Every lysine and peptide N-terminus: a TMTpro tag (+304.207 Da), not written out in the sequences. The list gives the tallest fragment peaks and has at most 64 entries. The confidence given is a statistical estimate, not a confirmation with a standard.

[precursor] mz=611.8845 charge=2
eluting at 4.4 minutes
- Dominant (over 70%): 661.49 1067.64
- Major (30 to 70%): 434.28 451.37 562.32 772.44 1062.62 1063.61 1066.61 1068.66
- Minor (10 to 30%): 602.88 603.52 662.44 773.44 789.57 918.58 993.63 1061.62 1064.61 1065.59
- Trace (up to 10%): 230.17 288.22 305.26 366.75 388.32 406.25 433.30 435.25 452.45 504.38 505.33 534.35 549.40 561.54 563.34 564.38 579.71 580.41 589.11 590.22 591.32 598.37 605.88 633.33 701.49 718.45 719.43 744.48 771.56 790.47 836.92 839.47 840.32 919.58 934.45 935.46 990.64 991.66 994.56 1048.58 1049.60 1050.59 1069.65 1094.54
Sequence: AWLLFLR
Assignment confidence: 50%
Peaks accounted for:
| m/z | ion |
|---|---|
| 288.22 | y2 |
| 661.49 | y5 |
| 562.32 | b2 |
| 935.46 | b5 |
| 1048.58 | b6 |
| 534.35 | a2 |
| 602.88 | p-H2O 2+ |
| 563.34 | b2 isotope |
| 662.44 | y5 isotope |

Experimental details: In terms of species, the sample is from Homo sapiens. The peptides come from proteins digested with trypsin. The fragmentation method was CID, and the measurements were made on Orbitrap Fusion Lumos. The fragment scans are low resolution (about ±0.5 m/z).